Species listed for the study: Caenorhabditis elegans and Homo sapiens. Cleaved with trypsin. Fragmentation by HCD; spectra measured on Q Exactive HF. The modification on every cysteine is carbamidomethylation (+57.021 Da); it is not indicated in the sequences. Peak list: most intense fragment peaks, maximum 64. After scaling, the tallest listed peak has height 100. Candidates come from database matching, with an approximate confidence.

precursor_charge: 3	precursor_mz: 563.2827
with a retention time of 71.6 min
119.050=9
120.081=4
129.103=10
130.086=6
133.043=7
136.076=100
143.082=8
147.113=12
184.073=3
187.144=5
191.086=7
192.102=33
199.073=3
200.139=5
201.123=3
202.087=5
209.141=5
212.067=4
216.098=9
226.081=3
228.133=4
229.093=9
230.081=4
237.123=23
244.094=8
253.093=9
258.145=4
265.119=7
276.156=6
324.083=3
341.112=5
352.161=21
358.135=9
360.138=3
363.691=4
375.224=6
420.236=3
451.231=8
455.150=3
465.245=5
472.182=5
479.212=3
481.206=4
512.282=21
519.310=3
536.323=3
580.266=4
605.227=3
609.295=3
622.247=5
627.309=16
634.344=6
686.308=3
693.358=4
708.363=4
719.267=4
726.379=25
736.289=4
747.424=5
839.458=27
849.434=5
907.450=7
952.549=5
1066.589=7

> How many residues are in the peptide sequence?
Peptide length = 14 residues.

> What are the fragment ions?
147.113 -> y(1), 276.156 -> y(2), 375.224 -> y(3), 512.282 -> y(4), 627.309 -> y(5), 726.379 -> y(6), 363.691 -> y(6)++, 839.458 -> y(7), 420.236 -> y(7)++, 952.549 -> y(8), 1066.589 -> y(9), 265.119 -> b(2), 622.247 -> b(5), 736.289 -> b(6), 129.103 -> y(1)-H2O, 130.086 -> y(1)-NH3, 258.145 -> y(2)-H2O, 609.295 -> y(5)-H2O, 708.363 -> y(6)-H2O, 605.227 -> b(5)-NH3, 719.267 -> b(6)-NH3, 237.123 -> a(2), 200.139 -> internal-NI-CO, 216.098 -> internal-TN, 226.081 -> internal-NE-H2O, 228.133 -> internal-NI, 229.093 -> internal-NN, 244.094 -> internal-NE, 253.093 -> internal-DH, 352.161 -> internal-VDH, 358.135 -> internal-NNE, 451.231 -> internal-VDHV, 465.245 -> internal-LVDH, 472.182 -> internal-NNEN, 481.206 -> internal-DHVE, 136.076 -> Y immonium

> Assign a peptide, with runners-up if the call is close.
1. YTNNENILVDHVEK (prob. 99%)

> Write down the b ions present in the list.
b2, b5 and b6.

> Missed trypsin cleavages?
It has none.

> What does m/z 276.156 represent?
At m/z 276.156: y(2), corresponding to the last 2 residues (EK), charge 1+.

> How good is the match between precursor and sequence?
The calculated value is m/z 563.2810, and the resulting error is +2.9 ppm.